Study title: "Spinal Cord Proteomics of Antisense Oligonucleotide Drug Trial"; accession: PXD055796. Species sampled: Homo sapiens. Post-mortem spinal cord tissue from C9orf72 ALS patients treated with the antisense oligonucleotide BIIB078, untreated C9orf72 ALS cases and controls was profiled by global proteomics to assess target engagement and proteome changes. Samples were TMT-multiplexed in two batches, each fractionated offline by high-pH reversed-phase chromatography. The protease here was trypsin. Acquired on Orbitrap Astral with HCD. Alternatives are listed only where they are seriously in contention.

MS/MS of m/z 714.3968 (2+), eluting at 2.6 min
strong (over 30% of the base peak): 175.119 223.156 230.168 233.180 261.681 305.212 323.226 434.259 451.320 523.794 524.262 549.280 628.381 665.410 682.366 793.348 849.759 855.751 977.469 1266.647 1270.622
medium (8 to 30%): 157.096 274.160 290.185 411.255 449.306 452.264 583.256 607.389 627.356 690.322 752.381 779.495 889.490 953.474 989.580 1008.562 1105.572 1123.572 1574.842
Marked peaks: y1 at 451.320, b1 at 434.259, b2 at 549.280, b4 at 793.348, b6 at 977.469, tag ion at 305.212
Best candidate: (+304.21)-EDEDIAK(+304.21), 0.85; alternatively other, 0.15
Modifications: a TMTpro tag on the N-terminus and a TMTpro tag on K7
Molecular formula: C49[13C]14H104N10[15N]4O22
Matched intensity: 22%
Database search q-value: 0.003
Organism: Homo sapiens
Observed mass: 1426.779 Da
Residues whose order the peaks leave open: E3-D4, I5-A6